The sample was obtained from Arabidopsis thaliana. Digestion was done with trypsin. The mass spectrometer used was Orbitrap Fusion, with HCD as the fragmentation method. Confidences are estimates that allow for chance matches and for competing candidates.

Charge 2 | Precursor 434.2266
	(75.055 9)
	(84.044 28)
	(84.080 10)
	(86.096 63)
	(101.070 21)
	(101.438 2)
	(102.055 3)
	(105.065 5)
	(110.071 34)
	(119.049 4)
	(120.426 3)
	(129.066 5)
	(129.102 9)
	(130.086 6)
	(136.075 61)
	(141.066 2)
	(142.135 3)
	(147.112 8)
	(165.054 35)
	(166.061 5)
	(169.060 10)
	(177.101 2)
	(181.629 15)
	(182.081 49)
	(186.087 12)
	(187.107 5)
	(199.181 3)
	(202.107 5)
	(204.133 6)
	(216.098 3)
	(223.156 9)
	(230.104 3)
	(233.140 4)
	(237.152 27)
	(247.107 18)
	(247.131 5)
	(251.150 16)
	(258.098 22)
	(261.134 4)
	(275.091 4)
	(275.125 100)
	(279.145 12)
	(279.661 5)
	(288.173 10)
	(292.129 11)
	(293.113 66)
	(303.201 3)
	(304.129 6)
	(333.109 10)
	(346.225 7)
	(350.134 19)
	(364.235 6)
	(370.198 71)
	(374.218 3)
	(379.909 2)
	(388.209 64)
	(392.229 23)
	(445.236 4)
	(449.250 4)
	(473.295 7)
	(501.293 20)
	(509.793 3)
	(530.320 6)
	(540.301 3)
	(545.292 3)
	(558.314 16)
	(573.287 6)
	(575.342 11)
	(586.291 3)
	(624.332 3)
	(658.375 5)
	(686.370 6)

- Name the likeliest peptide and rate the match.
  - HHIIGQY	95%

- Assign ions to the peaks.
  84.044 -> immonium Q-17 | 86.096 -> immonium L/I | 101.070 -> immonium Q | 110.071 -> immonium H | 136.075 -> immonium Y | 182.081 -> y1 | 186.087 -> int GQ | 247.131 -> a2 | 251.150 -> b4^2+ | 275.125 -> b2 | 279.661 -> b5^2+ | 292.129 -> y2-18 | 293.113 -> y2-17 | 350.134 -> y3-17 | 364.235 -> int HII | 370.198 -> b3-18 | 388.209 -> b3 | 473.295 -> a4 | 501.293 -> b4 | 530.320 -> a5 | 540.301 -> b5-18 | 558.314 -> b5 | 658.375 -> a6 | 686.370 -> b6

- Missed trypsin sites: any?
  None.